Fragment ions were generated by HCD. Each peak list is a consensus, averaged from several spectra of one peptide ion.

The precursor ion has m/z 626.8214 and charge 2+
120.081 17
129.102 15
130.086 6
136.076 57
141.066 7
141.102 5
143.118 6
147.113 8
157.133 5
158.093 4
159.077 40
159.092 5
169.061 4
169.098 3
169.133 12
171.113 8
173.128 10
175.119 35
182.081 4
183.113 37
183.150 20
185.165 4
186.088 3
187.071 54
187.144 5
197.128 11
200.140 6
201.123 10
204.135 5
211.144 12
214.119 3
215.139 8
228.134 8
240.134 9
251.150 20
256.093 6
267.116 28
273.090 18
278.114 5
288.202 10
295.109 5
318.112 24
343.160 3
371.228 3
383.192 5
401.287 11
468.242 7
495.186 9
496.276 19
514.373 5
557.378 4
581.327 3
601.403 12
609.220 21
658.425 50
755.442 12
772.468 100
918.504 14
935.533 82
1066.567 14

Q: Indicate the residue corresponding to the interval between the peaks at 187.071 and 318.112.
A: The spacing comes out at 131.041. That corresponds to methionine (M), residue mass 131.040.

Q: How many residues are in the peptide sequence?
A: 11 residues in total.

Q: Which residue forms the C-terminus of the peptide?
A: Arginine, i.e. R.

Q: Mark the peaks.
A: 175.12 y1, 288.20 y2, 401.29 y3, 514.37 y4, 601.40 y5, 658.43 y6, 772.47 y7, 935.53 y8, 1066.57 y9, 187.07 b2, 318.11 b3, 158.09 y1-NH3, 755.44 y7-NH3, 918.50 y8-NH3, 169.06 b2-H2O, 159.08 a2, 173.13 int. SL-CO, 183.11 int. SL-H2O, 201.12 int. SL, 267.12 int. MY-CO, 278.11 int. YN, 295.11 int. MY, 371.23 int. GSLL, 136.08 imm. Y

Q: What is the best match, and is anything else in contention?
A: DAMYNGSLLIR
Estimated probability: 0.99
Next best: none in contention

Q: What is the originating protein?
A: DNA-binding transcriptional repressor Mlc (mlc, P50456), residues 392 to 402.

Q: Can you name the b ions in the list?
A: b2 and b3.

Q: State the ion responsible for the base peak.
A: m/z 772.468, ion y7, the last 7 residues (NGSLLIR), charge 1+.